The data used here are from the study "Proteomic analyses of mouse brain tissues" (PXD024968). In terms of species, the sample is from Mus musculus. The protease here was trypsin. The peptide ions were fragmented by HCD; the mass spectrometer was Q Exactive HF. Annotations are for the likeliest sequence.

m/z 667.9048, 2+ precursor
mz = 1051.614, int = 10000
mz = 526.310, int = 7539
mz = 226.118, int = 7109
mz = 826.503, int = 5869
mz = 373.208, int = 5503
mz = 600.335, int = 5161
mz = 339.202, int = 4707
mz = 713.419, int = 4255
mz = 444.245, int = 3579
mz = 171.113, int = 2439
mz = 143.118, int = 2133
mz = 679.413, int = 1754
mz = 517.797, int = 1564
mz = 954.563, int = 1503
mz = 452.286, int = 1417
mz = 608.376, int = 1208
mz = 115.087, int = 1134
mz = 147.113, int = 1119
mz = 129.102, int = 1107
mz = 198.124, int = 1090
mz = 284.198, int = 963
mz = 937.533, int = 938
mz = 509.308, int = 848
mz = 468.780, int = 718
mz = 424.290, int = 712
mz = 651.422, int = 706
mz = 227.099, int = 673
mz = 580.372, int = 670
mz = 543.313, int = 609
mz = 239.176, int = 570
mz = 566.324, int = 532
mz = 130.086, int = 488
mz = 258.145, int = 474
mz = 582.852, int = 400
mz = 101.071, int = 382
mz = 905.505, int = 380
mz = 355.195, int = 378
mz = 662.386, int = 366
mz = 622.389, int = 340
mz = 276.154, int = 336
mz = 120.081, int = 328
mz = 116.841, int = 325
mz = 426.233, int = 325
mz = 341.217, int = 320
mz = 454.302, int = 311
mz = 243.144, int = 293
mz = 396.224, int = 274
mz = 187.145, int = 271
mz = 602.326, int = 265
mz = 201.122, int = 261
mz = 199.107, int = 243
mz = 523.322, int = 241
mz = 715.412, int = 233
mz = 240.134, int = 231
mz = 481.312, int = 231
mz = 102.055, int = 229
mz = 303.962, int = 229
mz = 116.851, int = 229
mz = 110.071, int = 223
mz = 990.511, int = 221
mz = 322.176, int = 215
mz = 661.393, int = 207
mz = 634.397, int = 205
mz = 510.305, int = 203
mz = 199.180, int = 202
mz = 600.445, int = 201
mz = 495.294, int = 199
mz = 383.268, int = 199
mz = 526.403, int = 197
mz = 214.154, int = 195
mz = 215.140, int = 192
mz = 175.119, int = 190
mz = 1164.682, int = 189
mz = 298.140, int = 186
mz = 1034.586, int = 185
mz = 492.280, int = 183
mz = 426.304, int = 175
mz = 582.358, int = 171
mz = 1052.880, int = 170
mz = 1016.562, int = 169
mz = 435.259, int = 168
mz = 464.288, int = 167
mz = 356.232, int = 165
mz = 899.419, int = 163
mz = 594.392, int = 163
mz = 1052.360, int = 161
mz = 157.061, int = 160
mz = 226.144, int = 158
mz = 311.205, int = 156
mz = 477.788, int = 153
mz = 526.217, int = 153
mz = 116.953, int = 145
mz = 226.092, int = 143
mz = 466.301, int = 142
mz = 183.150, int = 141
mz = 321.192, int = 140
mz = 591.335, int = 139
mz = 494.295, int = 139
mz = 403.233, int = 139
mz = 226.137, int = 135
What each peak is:
ion	m/z
y1	147.113
y2	276.154
y3	373.208
y4	444.245
y5	543.313
y6	600.335
y7	713.419
y8	826.503
y9	954.563
y9 2+	477.788
y10	1051.614
y10 2+	526.310
y11 2+	582.852
b2	171.113
b3	284.198
b5	509.308
b6	622.389
y1-H2O	129.102
y1-NH3	130.086
y2-H2O	258.145
y3-H2O	355.195
y4-H2O	426.233
y9-NH3	937.533
y9-H2O 2+	468.780
y10-NH3	1034.586
y10-NH3 2+	517.797
b5-NH3	492.280
a2	143.118
a5	481.312
internal-PQ-CO	198.124
internal-PQ	226.118
internal-APE	298.140
internal-IPQ	339.202
internal-IGVA	341.217
internal-LIPQ	452.286
internal-PQLIGV	608.376
immonium Q	101.071
immonium E	102.055
Best hit: GLIPQLIGVAPEK [90%]; or GLLPQLLGVAPEK [10%]
Mass alone cannot separate the I and L versions.
Modified residues: none
Calculated mass: 1333.7969 Da
Matched intensity: 81%
Observed mass: 1333.795 Da